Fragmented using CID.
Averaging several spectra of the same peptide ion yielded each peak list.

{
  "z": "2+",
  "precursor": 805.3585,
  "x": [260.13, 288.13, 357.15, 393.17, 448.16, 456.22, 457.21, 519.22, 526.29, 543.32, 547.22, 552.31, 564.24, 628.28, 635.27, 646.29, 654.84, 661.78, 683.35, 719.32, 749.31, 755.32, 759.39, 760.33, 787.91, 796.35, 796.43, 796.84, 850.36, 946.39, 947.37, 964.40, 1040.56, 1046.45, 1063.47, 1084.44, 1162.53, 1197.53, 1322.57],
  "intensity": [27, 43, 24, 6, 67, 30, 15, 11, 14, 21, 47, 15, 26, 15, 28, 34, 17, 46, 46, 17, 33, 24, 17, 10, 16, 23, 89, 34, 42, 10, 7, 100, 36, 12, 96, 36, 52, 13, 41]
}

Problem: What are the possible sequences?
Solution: TWC(+57.02)VVNTNAGNMDK
Conf.: secure, 99%

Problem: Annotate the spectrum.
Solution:
y9: 964.40
y10: 1063.47
b3: 448.16
y11: 1162.53
b4: 547.22
y12(2+): 661.78
b2: 288.13
y8: 850.36
y12: 1322.57
b5: 646.29
prec-NH3(2+): 796.84
y7: 749.31
y6: 635.27
a2: 260.13
y5: 564.24
NAGN internal: 357.15
prec-H2O(2+): 796.35
b5-H2O: 628.28
b9: 1046.45
a4: 519.22
b6: 760.33
y9-H2O: 946.39
y9-NH3: 947.37
y3: 393.17

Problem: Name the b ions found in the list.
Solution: b2, b3, b4, b5, b6 and b9.